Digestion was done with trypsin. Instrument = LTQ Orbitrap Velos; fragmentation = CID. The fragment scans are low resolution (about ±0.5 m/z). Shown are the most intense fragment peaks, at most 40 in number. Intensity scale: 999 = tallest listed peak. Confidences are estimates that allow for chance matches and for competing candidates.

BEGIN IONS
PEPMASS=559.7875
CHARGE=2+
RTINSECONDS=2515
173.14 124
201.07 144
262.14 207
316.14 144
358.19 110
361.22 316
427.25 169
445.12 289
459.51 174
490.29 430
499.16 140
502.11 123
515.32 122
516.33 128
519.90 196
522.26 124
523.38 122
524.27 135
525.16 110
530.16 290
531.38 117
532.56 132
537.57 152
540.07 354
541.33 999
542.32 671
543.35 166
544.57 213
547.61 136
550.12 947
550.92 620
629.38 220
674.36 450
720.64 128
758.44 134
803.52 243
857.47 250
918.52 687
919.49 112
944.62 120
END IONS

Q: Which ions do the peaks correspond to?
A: 262.14 y2, 361.22 y3, 490.29 y4, 674.36 y6, 803.52 y7, 918.52 y8, 516.33 y9^2, 201.07 b2, 316.14 b3, 445.12 b4, 629.38 b6, 758.44 b7, 857.47 b8, 427.25 b4-18, 173.14 a2, 919.49 y8 M+1

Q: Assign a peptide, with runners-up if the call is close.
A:
1. SLDEIAEVSR	0.99